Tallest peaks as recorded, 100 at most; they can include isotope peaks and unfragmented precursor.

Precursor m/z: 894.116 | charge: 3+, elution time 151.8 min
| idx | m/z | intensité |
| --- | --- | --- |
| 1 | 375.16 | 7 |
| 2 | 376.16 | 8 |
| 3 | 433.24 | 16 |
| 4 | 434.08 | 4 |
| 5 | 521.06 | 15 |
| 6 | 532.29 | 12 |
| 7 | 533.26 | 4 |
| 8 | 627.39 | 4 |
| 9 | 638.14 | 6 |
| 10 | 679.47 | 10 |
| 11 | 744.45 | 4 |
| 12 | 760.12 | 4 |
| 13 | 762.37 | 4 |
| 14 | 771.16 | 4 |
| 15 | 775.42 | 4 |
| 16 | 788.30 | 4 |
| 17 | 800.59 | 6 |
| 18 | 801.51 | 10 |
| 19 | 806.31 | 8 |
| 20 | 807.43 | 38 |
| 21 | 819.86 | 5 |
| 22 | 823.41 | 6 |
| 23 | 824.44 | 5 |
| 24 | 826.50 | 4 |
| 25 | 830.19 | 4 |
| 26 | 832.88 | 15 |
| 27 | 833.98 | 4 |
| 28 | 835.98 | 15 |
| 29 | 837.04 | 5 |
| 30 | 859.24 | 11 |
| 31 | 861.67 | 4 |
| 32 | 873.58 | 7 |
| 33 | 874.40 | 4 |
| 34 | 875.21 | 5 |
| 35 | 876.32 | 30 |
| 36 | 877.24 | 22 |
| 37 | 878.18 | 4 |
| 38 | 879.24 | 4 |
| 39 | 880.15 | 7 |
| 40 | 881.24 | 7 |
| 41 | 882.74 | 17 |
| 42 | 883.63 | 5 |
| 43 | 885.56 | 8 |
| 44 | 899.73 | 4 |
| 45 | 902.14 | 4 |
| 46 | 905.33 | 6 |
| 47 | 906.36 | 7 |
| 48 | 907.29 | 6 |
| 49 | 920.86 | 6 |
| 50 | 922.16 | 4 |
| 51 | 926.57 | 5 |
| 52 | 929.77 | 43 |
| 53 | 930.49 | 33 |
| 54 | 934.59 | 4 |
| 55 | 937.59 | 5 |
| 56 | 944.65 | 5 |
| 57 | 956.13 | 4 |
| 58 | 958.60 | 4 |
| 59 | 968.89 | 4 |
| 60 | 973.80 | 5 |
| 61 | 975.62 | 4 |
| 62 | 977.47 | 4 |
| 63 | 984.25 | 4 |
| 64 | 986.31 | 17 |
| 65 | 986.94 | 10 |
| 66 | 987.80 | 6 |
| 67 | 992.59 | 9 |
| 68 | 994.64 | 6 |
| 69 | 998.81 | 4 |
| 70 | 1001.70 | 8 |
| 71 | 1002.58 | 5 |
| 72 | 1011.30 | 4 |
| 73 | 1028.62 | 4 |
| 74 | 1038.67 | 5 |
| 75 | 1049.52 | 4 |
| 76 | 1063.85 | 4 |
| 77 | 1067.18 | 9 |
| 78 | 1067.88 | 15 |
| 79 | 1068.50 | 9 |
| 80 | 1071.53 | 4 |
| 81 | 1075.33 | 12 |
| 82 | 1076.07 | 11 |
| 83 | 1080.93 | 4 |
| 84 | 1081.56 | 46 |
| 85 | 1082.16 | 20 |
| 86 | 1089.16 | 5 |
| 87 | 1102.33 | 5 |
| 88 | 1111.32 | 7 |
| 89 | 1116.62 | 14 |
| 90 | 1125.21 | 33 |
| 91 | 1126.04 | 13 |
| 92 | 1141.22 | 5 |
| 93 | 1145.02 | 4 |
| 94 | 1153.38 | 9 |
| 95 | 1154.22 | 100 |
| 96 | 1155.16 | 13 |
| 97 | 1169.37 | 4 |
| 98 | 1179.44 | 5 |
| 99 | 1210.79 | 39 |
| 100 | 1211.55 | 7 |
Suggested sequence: NFIGDYIGMEEHPELQQFVGK[TMT6plex], near certain, 99%
Formula: C119[13C]4H183N28[15N]O36S | Calculated mass: 2679.3206 Da | Precursor neutral mass: 2679.326 Da | Order taken from the database: N1-I3, G8-M9, E10-Q16
Matched peaks: b3 375.16 | y1 376.16 | y2 433.24 | y2 isotope 434.08 | y3 532.29 | y3 isotope 533.26 | y4 679.47 | b7-NH3 806.31 | y5 807.43 | b7 823.41 | y14++ 929.77 | y15++ 986.31 | b17-H2O++ 992.59 | b17++ 1001.70 | b9 1011.30 | y16++ 1067.88 | b18++ 1075.33 | y17++ 1125.21 | b20++ or y18++ 1153.38

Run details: Taxon: Homo sapiens. The peptides come from proteins digested with trypsin. Spectra were acquired by CID fragmentation; the instrument was Orbitrap Fusion. Low-resolution MS/MS; allow 0.5 m/z on fragment masses.